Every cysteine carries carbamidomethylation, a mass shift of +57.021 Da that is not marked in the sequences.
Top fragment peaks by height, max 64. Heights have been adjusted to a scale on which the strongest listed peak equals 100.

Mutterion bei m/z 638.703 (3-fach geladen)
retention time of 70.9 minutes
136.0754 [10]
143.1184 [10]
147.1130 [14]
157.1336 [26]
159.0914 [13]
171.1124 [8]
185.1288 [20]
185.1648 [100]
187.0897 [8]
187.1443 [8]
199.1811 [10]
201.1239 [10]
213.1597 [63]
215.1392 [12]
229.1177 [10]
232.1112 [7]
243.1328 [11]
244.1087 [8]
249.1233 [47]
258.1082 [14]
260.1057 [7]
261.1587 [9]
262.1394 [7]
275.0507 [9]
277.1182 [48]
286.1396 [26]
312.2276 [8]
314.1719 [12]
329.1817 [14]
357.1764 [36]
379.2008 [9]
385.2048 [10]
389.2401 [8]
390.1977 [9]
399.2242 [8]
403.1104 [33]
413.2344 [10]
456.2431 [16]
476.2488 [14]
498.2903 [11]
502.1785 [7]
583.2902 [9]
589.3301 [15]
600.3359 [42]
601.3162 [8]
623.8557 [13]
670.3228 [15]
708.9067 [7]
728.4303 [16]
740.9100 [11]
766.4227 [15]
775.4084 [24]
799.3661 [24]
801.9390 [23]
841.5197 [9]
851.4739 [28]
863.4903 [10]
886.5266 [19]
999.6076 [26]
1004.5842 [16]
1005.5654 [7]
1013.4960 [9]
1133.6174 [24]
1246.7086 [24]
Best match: LVVADAVIEYLKPIQDK
Conf.: 99%
Intensity explained: 51%
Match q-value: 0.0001
Organism: Psylliodes chrysocephalus
Residues the ladder does not order: L1-V2, A6-V7, P13-I14
Fragment matches:
m/z 147.1130: y1
m/z 262.1394: y2
m/z 390.1977: y3
m/z 600.3359: y5
m/z 728.4303: y6
m/z 841.5197: y7
m/z 1004.5842: y8
m/z 1133.6174: y9
m/z 1246.7086: y10
m/z 623.8557: y10²⁺
m/z 708.9067: y12²⁺
m/z 766.4227: y13²⁺
m/z 801.9390: y14²⁺
m/z 851.4739: y15²⁺
m/z 213.1597: b2
m/z 312.2276: b3
m/z 498.2903: b5
m/z 187.0897: y3-NH3²⁺
m/z 185.1648: a2
m/z 143.1184: int(VA-CO)
m/z 171.1124: int(VA)
m/z 215.1392: int(IE-CO)
m/z 243.1328: int(IE)
m/z 258.1082: int(ADA)
m/z 286.1396: int(VAD)
m/z 357.1764: int(IQD)
m/z 399.2242: int(DAVI)
m/z 136.0754: imm. Y

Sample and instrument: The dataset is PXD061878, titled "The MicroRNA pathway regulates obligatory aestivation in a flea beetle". The sample originates from Psylliodes chrysocephalus. Conditions of this sample: material: whole body, adult females (pool of 4). The digest was prepared with trypsin. Spectra from Q Exactive, fragmentation method HCD.